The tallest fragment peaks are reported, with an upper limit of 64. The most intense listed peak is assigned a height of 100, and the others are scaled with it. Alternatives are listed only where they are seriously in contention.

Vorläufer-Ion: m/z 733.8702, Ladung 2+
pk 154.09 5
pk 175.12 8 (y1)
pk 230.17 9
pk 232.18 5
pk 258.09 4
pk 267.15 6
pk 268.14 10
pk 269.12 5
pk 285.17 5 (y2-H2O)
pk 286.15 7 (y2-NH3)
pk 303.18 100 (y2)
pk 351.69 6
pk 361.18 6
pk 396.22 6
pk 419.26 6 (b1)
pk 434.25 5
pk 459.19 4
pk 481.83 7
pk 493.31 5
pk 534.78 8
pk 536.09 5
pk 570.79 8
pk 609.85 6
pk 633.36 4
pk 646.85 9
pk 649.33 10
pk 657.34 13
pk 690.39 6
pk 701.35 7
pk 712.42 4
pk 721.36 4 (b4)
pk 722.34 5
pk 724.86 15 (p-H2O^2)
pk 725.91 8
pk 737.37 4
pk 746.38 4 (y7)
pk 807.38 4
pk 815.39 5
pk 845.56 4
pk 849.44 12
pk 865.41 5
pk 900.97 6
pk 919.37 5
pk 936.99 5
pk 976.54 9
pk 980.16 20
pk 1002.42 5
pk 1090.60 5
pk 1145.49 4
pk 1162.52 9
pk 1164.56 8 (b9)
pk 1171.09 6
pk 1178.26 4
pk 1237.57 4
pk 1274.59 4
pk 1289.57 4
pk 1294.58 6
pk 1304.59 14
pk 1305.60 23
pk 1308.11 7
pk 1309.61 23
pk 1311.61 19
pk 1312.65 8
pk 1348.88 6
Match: (+304.21)-NGNMAGISDQR (fairly high, 90%)
Chemical formula: C52[13C]7H100N18[15N]2O21S
Calculated mass: 1465.7268 Da
Error: -0.7 ppm
Intensity explained: 28%
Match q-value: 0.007
Protein match: Heparin cofactor 2 (SERPIND1, P05546)
Residues: 421-431
Protein's organism: Homo sapiens
Neutral mass: 1465.726 Da
Stretches of unproven order: G2-M4, A5-D9

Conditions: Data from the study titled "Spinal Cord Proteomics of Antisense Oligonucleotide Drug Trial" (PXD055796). The sample was sourced from Homo sapiens. Sample details: run type: fraction series; material: spinal cord tissue; extract: high-pH reversed-phase peptide fraction; fraction: 56. The protease here was trypsin. Instrument and fragmentation method: Orbitrap Astral, HCD.